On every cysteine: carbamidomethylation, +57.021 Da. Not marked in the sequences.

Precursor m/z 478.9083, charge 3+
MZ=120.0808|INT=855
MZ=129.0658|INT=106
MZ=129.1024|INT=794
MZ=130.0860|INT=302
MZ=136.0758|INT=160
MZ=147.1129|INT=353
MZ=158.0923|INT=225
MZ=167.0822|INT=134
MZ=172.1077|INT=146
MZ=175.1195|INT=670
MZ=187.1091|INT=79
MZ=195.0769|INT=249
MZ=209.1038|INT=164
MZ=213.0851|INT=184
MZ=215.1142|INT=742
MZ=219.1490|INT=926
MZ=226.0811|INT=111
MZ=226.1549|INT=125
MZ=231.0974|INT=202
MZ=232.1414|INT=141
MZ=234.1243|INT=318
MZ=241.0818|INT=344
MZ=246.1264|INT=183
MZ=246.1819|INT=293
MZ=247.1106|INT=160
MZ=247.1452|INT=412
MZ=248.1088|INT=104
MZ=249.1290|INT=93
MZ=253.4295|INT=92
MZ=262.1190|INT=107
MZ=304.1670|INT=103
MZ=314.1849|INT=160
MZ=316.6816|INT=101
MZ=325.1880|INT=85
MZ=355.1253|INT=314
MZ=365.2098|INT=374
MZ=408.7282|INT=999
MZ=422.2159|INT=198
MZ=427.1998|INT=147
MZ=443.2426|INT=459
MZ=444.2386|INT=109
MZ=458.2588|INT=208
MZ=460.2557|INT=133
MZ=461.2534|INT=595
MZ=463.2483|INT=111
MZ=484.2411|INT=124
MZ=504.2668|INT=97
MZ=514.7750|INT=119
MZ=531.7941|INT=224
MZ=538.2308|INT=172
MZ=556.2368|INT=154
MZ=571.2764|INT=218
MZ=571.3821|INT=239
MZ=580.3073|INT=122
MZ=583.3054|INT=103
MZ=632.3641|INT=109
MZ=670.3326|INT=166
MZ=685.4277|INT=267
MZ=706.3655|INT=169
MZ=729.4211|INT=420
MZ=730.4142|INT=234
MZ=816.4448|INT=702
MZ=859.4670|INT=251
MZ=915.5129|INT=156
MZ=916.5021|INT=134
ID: EENFVSPKEEVK
Certainty: very high, 99%
Modifications: none; Chemical formula: C63H99N15O23; Theoretical neutral mass: 1433.7038 Da; Precursor error: -0.5 ppm; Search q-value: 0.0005; Source protein: Insulin-like growth factor 2 mRNA-binding protein 3 (IGF2BP3, O00425); Residues: 476-487; Precursor neutral mass: 1433.703 Da
Ions assigned:
y1+	147.1129
y2+	246.1819
y4+	504.2668
y5+	632.3641
y5++	316.6816
y6+	729.4211
y6++	365.2098
y7+	816.4448
y7++	408.7282
y8+	915.5129
y8++	458.2588
y9++	531.7941
y1-H2O+	129.1024
y1-NH3+	130.0860
y10-NH3++	580.3073
b2-H2O+	241.0818
b3-H2O+	355.1253
a2+	231.0974
int(PKEE)	484.2411
int(PKEEV)	583.3054
imm. F	120.0808

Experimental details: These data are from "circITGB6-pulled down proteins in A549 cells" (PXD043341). The biological material was derived from Homo sapiens. Sample details: strain: A549; material: cell lysate pull-down eluate. For digestion, trypsin was used. Instrument used: Q Exactive. Fragmentation used: HCD.